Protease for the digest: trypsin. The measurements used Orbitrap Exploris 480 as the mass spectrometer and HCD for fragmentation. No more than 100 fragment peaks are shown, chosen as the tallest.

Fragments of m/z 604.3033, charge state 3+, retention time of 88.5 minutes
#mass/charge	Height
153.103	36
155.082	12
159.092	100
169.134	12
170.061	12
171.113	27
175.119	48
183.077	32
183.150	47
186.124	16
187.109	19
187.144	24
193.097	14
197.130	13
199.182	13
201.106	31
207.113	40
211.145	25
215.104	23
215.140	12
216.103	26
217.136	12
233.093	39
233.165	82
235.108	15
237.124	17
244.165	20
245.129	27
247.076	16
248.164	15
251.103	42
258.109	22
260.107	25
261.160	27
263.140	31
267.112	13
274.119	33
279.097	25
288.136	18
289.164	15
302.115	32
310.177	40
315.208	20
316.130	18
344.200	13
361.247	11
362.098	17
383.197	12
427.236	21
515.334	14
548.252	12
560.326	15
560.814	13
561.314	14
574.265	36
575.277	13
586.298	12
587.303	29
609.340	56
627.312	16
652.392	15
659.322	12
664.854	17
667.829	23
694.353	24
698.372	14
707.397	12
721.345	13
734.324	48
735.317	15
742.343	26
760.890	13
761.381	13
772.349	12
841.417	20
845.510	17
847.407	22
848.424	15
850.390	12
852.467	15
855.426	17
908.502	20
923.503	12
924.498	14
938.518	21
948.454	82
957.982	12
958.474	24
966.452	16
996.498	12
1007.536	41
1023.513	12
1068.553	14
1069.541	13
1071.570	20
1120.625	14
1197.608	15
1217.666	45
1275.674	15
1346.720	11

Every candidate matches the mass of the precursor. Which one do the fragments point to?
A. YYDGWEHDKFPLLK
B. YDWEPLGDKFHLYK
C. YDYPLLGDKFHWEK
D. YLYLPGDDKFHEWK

It is B, YDWEPLGDKFHLYK.

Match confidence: 90%
Explained peaks:
m/z 159.092: immonium W
m/z 609.340: y10^2+
m/z 1217.666: y10
m/z 251.103: a2
m/z 1007.536: y8
m/z 310.177: y2
m/z 742.343: b12-18^2+
m/z 279.097: b2
m/z 664.854: y11-18^2+
m/z 560.326: y4
m/z 1120.625: y9
m/z 561.314: y9^2+ isotope
m/z 560.814: y9^2+
m/z 707.397: y5
m/z 383.197: int. PLGD
m/z 1346.720: y11